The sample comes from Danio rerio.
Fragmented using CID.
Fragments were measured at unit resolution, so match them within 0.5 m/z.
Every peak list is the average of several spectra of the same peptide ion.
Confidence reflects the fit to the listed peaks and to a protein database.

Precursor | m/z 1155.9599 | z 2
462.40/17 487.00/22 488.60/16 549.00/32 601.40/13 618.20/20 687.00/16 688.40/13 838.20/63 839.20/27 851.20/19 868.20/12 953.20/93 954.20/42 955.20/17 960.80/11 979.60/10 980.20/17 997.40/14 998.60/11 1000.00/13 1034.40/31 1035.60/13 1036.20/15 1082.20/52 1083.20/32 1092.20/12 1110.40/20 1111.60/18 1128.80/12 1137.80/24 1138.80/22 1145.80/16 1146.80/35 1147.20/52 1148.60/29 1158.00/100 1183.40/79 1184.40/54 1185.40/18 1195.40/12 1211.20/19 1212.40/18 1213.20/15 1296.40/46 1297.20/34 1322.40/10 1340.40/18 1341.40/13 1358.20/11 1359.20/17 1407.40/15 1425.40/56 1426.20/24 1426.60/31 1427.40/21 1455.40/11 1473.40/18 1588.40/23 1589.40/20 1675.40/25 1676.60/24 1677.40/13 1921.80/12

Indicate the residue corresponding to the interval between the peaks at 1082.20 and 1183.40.
The observed gap, 101.20, agrees with the residue mass of threonine (T), 101.05.

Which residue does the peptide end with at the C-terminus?
Arginine, R.

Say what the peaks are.
b(5)-H2O at 487.00, y(5) at 549.00, b(6)-H2O at 618.20, y(7) at 838.20, y(7) isotope at 839.20, b(8)-H2O at 868.20, y(8) at 953.20, y(8) isotope at 954.20, y(17)++ at 960.80, y(18)++ at 1034.40, y(9) at 1082.20, y(9) isotope at 1083.20, parent-H2O++ at 1147.20, y(10) at 1183.40, y(10) isotope at 1184.40, y(11) at 1296.40, b(12)-H2O at 1340.40, y(12)-H2O at 1407.40, y(12) at 1425.40, b(13)-H2O at 1455.40, b(13) at 1473.40, y(13) at 1588.40, y(13) isotope at 1589.40, y(14) at 1675.40, y(14) isotope at 1676.60

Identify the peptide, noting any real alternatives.
ENFGGMSYELTEDC(+57.02)ESTADR (firm, 99%)

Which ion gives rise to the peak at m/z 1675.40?
m/z 1675.40 = y(14); the last 14 residues (SYELTEDCESTADR), charge 1+.

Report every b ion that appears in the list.
b13.

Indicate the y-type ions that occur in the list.
y5, y7, y8, y9, y10, y11, y12, y13, y14, y17 and y18.